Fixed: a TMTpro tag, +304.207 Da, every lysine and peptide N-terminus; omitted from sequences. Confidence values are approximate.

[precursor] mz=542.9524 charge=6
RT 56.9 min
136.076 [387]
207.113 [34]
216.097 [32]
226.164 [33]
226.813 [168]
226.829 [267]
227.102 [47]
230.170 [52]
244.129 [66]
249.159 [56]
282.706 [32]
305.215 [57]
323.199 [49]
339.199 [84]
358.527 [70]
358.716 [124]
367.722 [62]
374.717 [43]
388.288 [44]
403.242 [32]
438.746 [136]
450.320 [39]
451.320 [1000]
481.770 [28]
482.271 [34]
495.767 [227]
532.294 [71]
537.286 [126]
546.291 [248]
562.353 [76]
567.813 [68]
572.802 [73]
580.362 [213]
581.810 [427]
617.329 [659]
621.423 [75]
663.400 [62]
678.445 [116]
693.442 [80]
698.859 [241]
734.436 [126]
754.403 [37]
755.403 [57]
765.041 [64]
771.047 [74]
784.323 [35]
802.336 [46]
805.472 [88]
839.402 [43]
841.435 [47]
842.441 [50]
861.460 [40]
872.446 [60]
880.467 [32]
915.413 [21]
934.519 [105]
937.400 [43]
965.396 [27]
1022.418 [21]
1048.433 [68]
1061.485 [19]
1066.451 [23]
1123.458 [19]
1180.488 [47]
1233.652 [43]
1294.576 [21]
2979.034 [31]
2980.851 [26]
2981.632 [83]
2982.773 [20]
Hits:
- RTDAQNTAAYIGN[+0.9840]GDRAETYTGGLK, probability 0.95
Modified residues: deamidation on N13
Share of listed intensity explained: 60%
Observed mass: 3251.671 Da
What each peak is:
mz,ion
136.076,Y immonium
216.097,internal-NT
226.164,y1++
244.129,internal-TAA
282.706,y2++
305.215,whole tag
339.199,b3++
374.717,b4++
438.746,b5++
451.320,y1+
495.767,b6++
537.286,b7-H2O++
546.291,b7++
572.802,b8-H2O++
581.810,b8++
617.329,b9++
621.423,y3+
678.445,y4+
698.859,b10++
755.403,b11++
771.047,b19+++
872.446,y14++
1233.652,b9+

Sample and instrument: Digestion enzyme: trypsin. The instrument used was Orbitrap Fusion Lumos.